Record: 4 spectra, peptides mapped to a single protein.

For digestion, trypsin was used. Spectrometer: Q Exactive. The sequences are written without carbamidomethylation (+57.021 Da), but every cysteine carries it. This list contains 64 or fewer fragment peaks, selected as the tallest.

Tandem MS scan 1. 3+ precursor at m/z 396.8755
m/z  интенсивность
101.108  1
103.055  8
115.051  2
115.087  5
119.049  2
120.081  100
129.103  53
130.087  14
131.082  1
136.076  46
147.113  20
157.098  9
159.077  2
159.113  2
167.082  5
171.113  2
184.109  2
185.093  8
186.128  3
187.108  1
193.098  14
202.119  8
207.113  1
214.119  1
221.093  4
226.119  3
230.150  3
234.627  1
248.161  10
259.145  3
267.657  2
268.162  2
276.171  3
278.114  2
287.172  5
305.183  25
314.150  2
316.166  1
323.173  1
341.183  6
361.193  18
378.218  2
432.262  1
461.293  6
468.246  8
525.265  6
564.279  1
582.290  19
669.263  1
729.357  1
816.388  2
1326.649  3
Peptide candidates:
- FKPSFGGYGTK (confidence 0.99)
Fragment assignments:
147.113,y1
248.161,y2
305.183,y3
468.246,y4
234.627,y4 2+
525.265,y5
582.290,y6
729.357,y7
816.388,y8
276.171,b2
361.193,b7 2+
129.103,y1-H2O
130.087,y1-NH3
230.150,y2-H2O
287.172,y3-H2O
564.279,y6-H2O
259.145,b2-NH3
115.051,GG internal
131.082,GT-CO internal
157.098,PS-CO internal
159.077,GT internal
167.082,PS-H2O internal
185.093,PS internal
193.098,GY-CO internal
221.093,GY internal
278.114,GGY internal
101.108,imm. K
120.081,imm. F
136.076,imm. Y

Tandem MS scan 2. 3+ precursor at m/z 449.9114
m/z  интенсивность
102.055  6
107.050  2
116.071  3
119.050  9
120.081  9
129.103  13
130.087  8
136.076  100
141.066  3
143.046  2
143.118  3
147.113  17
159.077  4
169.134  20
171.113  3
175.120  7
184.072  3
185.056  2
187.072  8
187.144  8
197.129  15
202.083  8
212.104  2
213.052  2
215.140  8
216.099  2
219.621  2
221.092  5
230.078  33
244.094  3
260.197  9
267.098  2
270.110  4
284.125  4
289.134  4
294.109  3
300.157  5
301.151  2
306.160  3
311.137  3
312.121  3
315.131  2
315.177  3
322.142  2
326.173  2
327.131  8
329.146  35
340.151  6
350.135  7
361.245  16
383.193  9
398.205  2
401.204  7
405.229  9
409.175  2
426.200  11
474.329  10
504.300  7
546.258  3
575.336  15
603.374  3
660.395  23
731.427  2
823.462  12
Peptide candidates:
- NDVPVYGEITLK (confidence 0.99)
Fragment assignments:
147.113,y1
260.197,y2
361.245,y3
474.329,y4
603.374,y5
660.395,y6
823.462,y7
230.078,b2
329.146,b3
426.200,b4
129.103,y1-H2O
130.087,y1-NH3
213.052,b2-NH3
311.137,b3-H2O
312.121,b3-NH3
409.175,b4-NH3
202.083,a2
301.151,a3
398.205,a4
159.077,GE-CO internal
169.134,VP-CO internal
187.072,GE internal
187.144,IT-CO internal
197.129,VP internal
215.140,IT internal
221.092,YG internal
300.157,GEI internal
350.135,YGE internal
401.204,GEIT internal
546.258,PVYGE internal
102.055,imm. E
136.076,imm. Y
Apparently also in the isolation window: NEATGFGVAVVMR, charge 3, m/z 450.90; its peaks: y1 175.120, b2 244.094, y2 306.160, b3 315.131, y3 405.229, y4 504.300, y5 575.336, y7 731.427

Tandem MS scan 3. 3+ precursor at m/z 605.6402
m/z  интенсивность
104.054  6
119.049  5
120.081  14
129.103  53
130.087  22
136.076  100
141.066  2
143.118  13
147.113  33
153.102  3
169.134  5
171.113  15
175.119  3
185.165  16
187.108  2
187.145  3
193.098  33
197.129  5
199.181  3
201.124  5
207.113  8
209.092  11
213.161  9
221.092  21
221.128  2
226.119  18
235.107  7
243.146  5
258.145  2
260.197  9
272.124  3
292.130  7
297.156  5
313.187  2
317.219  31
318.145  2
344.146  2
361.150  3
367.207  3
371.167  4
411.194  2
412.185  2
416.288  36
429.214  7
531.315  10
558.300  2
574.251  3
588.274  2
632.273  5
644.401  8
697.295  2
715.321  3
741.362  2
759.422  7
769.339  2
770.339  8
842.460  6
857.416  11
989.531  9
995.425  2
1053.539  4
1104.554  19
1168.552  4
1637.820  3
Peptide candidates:
- IGYANKDFM[+15.9949]DLDVGLK (confidence 0.99)
Fragment assignments:
147.113,y1
260.197,y2
317.219,y3
416.288,y4
531.315,y5
644.401,y6
759.422,y7
1053.539,y9
1168.552,y10
171.113,b2
129.103,y1-H2O
130.087,y1-NH3
842.460,y8-CH4SO
989.531,y9-CH4SO
1104.554,y10-CH4SO
1637.820,y15-CH4SO
153.102,b2-H2O
143.118,a2
193.098,GY-CO internal
207.113,YA-CO internal
221.092,GY internal
235.107,YA internal
243.146,NK internal
272.124,DVG internal
292.130,GYA internal
344.146,DLD internal
104.054,imm. M
120.081,imm. F
136.076,imm. Y

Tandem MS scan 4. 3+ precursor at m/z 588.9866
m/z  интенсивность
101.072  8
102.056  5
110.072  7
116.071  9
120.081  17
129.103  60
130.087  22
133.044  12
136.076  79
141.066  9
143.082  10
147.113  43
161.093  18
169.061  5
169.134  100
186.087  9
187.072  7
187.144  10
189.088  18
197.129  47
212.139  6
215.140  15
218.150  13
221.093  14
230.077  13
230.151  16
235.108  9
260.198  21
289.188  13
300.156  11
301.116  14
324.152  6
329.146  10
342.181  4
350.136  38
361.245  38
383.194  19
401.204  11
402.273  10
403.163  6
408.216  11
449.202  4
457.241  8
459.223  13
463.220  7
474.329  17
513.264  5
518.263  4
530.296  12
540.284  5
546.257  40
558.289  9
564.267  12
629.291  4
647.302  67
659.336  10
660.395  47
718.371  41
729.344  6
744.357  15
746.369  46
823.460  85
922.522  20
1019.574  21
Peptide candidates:
- TSTKNDVPVYGEITLK (confidence 0.99)
Fragment assignments:
147.113,y1
260.198,y2
361.245,y3
474.329,y4
660.395,y6
823.460,y7
922.522,y8
1019.574,y9
189.088,b2
647.302,b6
324.152,b6 2+
746.369,b7
129.103,y1-H2O
130.087,y1-NH3
401.204,b4-NH3
629.291,b6-H2O
729.344,b7-NH3
161.093,a2
718.371,a7
169.061,GE-H2O internal
169.134,VP-CO internal
187.072,GE internal
187.144,IT-CO internal
197.129,VP internal
212.139,TK-H2O internal
215.140,IT internal
221.093,YG internal
230.077,ND internal
230.151,TK internal
300.156,GEI internal
329.146,NDV internal
350.136,YGE internal
449.202,VYGE internal
457.241,KNDV internal
459.223,TKND internal
463.220,YGEI internal
546.257,PVYGE internal
102.056,imm. E
136.076,imm. Y

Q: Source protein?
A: Major surface protein (HMPREF9195_00983, A0AA87NTL4, Treponema medium).

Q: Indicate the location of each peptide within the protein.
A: TSTKNDVPVYGEITLK (75-90), NDVPVYGEITLK (79-90), FKPSFGGYGTK (157-167), IGYANKDFMDLDVGLK (168-183).

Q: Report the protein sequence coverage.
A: They account for 43 of the protein's 508 residues (8%).